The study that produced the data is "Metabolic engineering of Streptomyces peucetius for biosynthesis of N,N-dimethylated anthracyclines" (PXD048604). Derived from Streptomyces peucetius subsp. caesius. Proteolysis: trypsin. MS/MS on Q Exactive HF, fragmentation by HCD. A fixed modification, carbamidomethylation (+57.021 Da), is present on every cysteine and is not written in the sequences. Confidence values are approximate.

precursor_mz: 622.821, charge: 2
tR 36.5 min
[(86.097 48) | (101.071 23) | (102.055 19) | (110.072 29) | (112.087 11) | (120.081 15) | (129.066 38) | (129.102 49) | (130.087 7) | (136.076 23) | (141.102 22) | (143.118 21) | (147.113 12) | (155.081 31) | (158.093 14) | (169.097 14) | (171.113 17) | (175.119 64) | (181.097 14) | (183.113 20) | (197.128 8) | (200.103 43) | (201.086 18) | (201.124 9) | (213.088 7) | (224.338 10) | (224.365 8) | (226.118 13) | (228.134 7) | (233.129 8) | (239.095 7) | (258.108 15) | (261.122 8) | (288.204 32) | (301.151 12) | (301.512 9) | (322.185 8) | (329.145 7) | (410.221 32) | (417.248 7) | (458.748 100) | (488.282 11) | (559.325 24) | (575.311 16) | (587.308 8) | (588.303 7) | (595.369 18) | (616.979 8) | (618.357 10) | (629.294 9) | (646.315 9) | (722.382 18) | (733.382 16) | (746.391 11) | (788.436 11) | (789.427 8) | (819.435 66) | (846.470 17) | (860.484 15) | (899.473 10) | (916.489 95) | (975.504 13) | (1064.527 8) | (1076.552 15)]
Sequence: AGAEPPYAAELR, probability 99%
Modifications: none
Elemental formula: C55H85N15O18
Theoretical neutral mass: 1243.6197 Da
Backbone bonds with an ion: 10 of 11
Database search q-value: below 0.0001
Residues the ladder does not order: A1-G2
Fragment assignments: L/I immonium at 86.097; a2 at 101.071; E immonium at 102.055; R-17 immonium at 112.087; b2 at 129.066; Y immonium at 136.076; y1-17 at 158.093; y1 at 175.119; b3 at 200.103; int. AE at 201.086; int. PY-28 at 233.129; int. GAE at 258.108; int. PY at 261.122; y2 at 288.204; a4 at 301.151; b4 at 329.145; y7^2 at 410.221; y3 at 417.248; y8^2 at 458.748; y4 at 488.282; y5 at 559.325; int. PPYAAE at 629.294; y6 at 722.382; y7 at 819.435; y8-17 at 899.473; y8 at 916.489